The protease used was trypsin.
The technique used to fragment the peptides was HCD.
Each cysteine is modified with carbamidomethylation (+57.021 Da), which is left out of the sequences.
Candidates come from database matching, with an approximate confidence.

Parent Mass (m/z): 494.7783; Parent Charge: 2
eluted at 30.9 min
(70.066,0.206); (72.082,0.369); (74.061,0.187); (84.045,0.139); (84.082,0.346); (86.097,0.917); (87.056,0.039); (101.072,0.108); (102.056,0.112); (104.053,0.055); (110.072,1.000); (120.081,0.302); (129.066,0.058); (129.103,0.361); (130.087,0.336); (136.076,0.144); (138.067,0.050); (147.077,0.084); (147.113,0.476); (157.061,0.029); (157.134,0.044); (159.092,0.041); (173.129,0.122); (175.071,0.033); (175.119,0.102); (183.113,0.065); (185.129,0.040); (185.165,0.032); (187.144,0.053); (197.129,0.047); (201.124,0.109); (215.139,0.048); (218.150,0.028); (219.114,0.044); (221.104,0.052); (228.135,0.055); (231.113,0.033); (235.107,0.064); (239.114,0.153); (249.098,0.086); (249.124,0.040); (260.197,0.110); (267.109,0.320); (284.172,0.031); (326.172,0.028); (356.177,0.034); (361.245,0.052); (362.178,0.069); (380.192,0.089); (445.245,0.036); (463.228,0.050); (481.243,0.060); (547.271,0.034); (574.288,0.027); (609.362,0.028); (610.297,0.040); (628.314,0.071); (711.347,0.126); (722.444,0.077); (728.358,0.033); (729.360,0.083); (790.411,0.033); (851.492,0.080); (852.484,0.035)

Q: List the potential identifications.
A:
  HEITFTLK, almost certain

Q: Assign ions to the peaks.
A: 74.061 is imm(T) | 84.045 is imm(E-H2O) | 84.082 is imm(K-NH3) | 86.097 is imm(L/I) | 102.056 is imm(E) | 110.072 is imm(H) | 120.081 is imm(F) | 129.103 is y1-H2O | 130.087 is y1-NH3 | 147.113 is y1 | 187.144 is internal IT-CO | 197.129 is internal IT-H2O | 215.139 is internal IT | 231.113 is internal TF-H2O | 239.114 is a2 | 249.098 is b2-H2O | 249.124 is internal TF | 260.197 is y2 | 267.109 is b2 | 356.177 is b6-H2O(2+) | 361.245 is y3 | 362.178 is b3-H2O | 380.192 is b3 | 463.228 is b4-H2O | 481.243 is b4 | 609.362 is y5 | 610.297 is b5-H2O | 628.314 is b5 | 711.347 is b6-H2O | 722.444 is y6 | 729.360 is b6 | 851.492 is y7

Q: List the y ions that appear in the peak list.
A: y1, y2, y3, y5, y6 and y7.

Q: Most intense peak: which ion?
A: For m/z 110.072, the assignment is imm(H): the immonium ion of histidine.

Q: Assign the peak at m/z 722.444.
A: The signal at m/z 722.444 is annotated y6: the last 6 residues (ITFTLK), charge 1+.